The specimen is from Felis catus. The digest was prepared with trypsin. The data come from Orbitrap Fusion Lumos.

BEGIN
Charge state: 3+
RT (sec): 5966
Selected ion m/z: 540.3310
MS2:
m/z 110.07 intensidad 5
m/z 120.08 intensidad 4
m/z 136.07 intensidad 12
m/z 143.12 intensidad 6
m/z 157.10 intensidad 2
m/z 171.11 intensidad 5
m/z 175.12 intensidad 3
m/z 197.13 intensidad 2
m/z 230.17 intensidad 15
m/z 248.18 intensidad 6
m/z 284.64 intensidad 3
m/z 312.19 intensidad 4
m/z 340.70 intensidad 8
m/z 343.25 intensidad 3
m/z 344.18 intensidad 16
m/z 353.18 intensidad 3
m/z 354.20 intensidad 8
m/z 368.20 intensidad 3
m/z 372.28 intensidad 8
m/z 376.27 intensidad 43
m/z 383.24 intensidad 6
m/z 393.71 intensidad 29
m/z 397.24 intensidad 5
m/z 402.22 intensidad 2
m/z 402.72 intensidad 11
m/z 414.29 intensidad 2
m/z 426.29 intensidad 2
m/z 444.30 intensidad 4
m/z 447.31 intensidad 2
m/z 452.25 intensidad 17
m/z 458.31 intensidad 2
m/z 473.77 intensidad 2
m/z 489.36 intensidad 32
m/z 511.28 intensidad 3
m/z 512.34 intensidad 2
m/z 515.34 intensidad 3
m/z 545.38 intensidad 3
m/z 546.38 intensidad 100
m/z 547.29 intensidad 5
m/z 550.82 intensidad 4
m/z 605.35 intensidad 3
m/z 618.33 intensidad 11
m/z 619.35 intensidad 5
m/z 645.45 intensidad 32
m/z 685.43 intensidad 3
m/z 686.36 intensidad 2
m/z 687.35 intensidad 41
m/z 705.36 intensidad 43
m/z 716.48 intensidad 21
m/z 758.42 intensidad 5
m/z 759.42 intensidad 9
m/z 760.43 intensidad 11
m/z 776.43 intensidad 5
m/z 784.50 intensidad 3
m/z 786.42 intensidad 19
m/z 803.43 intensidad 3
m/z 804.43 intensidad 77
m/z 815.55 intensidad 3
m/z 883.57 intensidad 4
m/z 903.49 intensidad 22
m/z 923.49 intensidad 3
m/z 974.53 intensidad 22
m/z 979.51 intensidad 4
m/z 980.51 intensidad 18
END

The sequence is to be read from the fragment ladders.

The precursor is at m/z 540.3310, its charge is 3+, and its neutral mass is 1617.971 Da.

The y ladder begins at 19.018 (water plus a proton) and is read from the C-terminus:
y1 376.27: +357.25 = K(+229.16)
y2 489.36: +113.09 = L/I
y3 546.38: +57.02 = G
y4 645.45: +99.07 = V
y5 716.48: +71.03 = A
y6 815.55: +99.07 = V
Last y -> MH+ (whole peptide): 803.43 = a gap, left open

The b ladder begins at 1.007 (a proton) and is read from the N-terminus:
b(n) 547.29: +546.28 = a gap (could be M + W, after taking off the terminal +229.16, in either order)
b(n) 618.33: +71.04 = A
b(n) 705.36: +87.03 = S
b(n) 804.43: +99.07 = V
b(n) 903.49: +99.06 = V
b(n) 974.53: +71.04 = A

What the steps support is <546.28>ASVVAVGLK[TMT6plex]; they leave the rest open. Mass does not tell L from I, so L stands for either.

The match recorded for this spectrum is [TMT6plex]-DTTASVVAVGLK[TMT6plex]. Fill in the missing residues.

546.28: [TMT6plex]-DTT, 546.285 by calculation
The peptide's calculated mass is 1617.971 Da.

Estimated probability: 99%
Peak assignments:
376.27	y1 +K[TMT6plex]
489.36	y2 +L
546.38	y3 +G
645.45	y4 +V
716.48	y5 +A
815.55	y6 +V
547.29	b3 +[TMT6plex]-DTT
618.33	b4 +A
705.36	b5 +S
804.43	b6 +V
903.49	b7 +V
974.53	b8 +A
687.35	b5-H2O
786.42	b6-H2O
776.43	a6
143.12	int VA-CO
157.10	int VG
171.11	int VA
230.17	whole tag
Probably co-isolated: [TMT6plex]-DGHPVVVNILIGR/3 at m/z 539.99, with y1 175.12, b2 402.22, y4 458.31, y6 685.43, y7 784.50, y8 883.57